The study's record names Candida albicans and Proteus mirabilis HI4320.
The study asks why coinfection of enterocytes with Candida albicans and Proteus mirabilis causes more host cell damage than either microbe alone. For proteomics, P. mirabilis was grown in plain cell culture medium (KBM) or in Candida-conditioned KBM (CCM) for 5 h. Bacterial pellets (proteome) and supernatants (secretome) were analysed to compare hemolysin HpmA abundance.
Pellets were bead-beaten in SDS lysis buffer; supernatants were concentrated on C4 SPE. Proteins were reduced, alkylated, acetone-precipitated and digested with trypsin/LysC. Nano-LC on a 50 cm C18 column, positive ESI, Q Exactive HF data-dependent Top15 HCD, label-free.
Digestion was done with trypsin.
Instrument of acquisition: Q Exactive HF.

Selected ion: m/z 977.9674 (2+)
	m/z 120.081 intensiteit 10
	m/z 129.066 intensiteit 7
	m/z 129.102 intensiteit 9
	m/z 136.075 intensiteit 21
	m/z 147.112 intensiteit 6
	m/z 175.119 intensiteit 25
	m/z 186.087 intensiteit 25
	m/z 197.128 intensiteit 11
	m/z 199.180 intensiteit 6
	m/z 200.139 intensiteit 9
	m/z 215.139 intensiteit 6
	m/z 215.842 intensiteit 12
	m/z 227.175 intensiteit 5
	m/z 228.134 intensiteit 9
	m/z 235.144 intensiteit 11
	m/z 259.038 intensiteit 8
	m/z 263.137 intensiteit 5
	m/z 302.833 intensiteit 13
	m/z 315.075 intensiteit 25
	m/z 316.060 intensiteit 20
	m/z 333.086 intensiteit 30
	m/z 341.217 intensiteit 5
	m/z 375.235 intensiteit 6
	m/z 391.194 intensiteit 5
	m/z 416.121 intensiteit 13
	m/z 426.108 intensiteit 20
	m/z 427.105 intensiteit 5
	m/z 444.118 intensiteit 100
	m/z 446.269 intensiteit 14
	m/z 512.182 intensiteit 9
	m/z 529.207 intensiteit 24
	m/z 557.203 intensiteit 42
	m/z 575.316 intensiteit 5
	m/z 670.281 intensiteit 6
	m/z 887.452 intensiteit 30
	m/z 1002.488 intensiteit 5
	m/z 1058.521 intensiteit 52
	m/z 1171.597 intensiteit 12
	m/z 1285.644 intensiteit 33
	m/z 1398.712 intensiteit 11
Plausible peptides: {"C[Pyro-carbamidomethyl]DGQIINIGNPTNEASIR": 0.75}
Observed mass: 1953.920 Da
Marked peaks: 175.119 -> y1, 186.087 -> internal GQ, 199.180 -> internal II-28, 200.139 -> internal IN-28, 227.175 -> internal II, 228.134 -> internal IN, 259.038 -> b2, 316.060 -> b3, 341.217 -> internal IIN, 375.235 -> y3, 416.121 -> a4, 426.108 -> b4-18, 444.118 -> b4, 446.269 -> y4, 529.207 -> a5, 557.203 -> b5, 575.316 -> y5, 670.281 -> b6, 887.452 -> y8, 1058.521 -> y10, 1171.597 -> y11, 1285.644 -> y12, 1398.712 -> y13